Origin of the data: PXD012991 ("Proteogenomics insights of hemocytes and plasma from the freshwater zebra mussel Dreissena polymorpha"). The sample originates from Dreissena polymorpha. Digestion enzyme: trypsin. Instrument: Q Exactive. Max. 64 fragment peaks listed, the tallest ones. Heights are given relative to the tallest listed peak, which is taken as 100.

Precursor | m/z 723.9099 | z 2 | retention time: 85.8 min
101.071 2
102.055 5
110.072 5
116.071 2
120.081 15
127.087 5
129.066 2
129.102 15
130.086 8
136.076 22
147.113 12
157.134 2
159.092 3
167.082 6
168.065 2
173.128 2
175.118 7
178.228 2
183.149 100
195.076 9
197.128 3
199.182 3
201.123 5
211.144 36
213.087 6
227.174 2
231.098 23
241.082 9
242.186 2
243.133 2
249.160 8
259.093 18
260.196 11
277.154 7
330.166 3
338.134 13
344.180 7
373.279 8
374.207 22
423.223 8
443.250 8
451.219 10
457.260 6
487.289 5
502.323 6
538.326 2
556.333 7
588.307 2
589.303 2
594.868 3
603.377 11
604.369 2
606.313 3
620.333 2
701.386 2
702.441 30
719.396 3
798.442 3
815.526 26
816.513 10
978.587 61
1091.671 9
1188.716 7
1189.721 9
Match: EEPIYIVTELLK - almost certain, 99%
Chemical formula: C68H111N13O21
Monoisotopic mass: 1445.8017 Da
Share of listed intensity explained: 81%
Source protein: Tyrosine-protein kinase (DPMN_083913, A0A9D3Y9P6)
Location: 321-332
Explained peaks: 102.055 is a1, 129.102 is y1-H2O, 130.086 is y1-NH3, 136.076 is imm(Y), 147.113 is y1, 173.128 is int. VT-CO, 183.149 is int. PI-CO, 199.182 is int. LL-CO, 201.123 is int. VT, 211.144 is int. PI, 227.174 is int. LL, 231.098 is a2, 241.082 is b2-H2O, 242.186 is y2-H2O, 243.133 is int. EL, 249.160 is int. IY-CO, 259.093 is b2, 260.196 is y2, 277.154 is int. IY, 330.166 is int. VTE, 338.134 is b3-H2O, 344.180 is int. TEL, 373.279 is y3, 374.207 is int. PIY, 443.250 is int. IVTE, 451.219 is b4-H2O, 487.289 is int. PIYI, 502.323 is y4, 594.868 is y10^2, 603.377 is y5, 702.441 is y6, 815.526 is y7, 978.587 is y8, 1091.671 is y9, 1188.716 is y10, 1189.721 is y10 isotope